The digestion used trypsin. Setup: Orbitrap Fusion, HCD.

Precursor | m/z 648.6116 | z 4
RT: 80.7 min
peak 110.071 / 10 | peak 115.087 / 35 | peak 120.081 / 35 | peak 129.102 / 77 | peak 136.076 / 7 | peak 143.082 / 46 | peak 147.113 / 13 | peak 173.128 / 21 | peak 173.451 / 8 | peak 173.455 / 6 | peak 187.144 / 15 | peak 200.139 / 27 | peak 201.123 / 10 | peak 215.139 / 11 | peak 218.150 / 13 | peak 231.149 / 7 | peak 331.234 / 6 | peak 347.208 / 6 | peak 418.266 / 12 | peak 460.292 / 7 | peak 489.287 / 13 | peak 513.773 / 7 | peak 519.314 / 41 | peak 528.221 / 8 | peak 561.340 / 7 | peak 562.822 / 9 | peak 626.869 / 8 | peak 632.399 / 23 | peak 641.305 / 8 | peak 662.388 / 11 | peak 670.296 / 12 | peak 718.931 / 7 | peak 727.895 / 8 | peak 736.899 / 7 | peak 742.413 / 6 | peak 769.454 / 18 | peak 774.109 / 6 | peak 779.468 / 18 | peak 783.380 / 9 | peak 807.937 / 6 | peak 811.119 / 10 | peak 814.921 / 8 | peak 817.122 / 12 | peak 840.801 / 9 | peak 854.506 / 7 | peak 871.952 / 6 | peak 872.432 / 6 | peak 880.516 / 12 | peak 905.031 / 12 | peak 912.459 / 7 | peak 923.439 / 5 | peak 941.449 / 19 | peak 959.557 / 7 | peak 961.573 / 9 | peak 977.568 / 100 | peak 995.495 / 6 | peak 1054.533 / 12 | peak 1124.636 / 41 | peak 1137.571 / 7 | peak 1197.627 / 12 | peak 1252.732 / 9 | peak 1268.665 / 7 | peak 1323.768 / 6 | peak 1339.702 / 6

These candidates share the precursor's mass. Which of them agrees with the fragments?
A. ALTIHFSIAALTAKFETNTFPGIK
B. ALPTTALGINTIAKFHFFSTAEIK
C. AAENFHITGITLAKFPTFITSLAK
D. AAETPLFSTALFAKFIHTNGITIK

Pick C, AAENFHITGITLAKFPTFITSLAK.

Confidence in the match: 99%
Peak identities:
110.07,imm. H
115.09,a2
120.08,imm. F
129.10,y1-H2O
143.08,b2
147.11,y1
187.14,int IT-CO
200.14,y2-H2O
201.12,y2-NH3
215.14,int IT
218.15,y2
331.23,y3
347.21,int AKF
418.27,y4
460.29,int LAKF
489.29,y9 2+
519.31,y5
528.22,int ENFH
562.82,y10 2+
626.87,y11 2+
632.40,y6
662.39,y12 2+
670.30,b6
718.93,y13 2+
769.45,y14 2+
774.11,y21 3+
779.47,y7
783.38,b7
807.94,b15 2+
817.12,y22 3+
840.80,y23 3+
854.51,y16 2+
880.52,y8
905.03,y17 2+
923.44,b9-H2O
941.45,b9
959.56,y9-H2O
961.57,y18 2+
977.57,y9
1054.53,b10
1124.64,y10
1137.57,b11-H2O
1252.73,y11
1268.67,b12
1323.77,y12
1339.70,b13